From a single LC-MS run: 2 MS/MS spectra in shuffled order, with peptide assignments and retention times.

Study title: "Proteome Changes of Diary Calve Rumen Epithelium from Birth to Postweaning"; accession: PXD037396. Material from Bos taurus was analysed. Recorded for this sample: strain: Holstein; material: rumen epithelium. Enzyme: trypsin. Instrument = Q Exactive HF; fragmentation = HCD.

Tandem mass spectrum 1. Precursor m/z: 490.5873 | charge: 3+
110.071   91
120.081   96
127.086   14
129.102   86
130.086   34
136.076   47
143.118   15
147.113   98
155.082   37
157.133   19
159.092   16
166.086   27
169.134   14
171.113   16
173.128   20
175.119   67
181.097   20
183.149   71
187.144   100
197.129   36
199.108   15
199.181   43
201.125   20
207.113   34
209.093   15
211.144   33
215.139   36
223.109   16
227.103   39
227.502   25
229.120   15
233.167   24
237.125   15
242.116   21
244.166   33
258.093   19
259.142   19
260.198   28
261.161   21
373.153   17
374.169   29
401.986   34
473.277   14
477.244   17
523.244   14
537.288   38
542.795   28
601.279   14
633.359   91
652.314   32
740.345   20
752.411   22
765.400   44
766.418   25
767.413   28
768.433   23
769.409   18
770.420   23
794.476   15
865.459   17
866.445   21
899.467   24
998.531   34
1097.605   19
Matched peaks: 147.113 y1 | 260.198 y2 | 633.359 y5 | 770.420 y6 | 899.467 y7 | 998.531 y8 | 1097.605 y9 | 155.082 b2 | 242.116 b3 | 373.153 b4 | 129.102 y1-H2O | 130.086 y1-NH3 | 752.411 y6-H2O | 523.244 b10-H2O^2+ | 127.086 a2 | 374.169 PEF internal | 110.071 immonium H | 120.081 immonium F
Match: PGSMVVEHPEFLK, very high, 99%
Elution time: 32.4 minutes

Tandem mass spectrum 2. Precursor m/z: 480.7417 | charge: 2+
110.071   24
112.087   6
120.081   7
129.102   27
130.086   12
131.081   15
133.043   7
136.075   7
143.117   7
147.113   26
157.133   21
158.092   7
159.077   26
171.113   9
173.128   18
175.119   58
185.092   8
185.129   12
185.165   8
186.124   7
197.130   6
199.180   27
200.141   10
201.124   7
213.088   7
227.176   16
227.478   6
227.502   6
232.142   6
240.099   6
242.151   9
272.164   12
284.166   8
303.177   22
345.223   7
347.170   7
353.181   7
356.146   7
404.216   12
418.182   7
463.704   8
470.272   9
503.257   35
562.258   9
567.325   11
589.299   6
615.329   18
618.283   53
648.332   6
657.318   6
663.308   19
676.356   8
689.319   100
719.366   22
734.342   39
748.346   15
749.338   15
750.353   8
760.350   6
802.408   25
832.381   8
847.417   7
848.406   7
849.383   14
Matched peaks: 175.119 y1 | 303.177 y2 | 503.257 y4 | 618.283 y5 | 689.319 y6 | 802.408 y7 | 159.077 b2 | 272.164 b3 | 158.092 y1-NH3 | 131.081 a2 | 112.087 immonium R-NH3
Match: SAIADAEQR, very high, 99%
Elution time: 10.9 minutes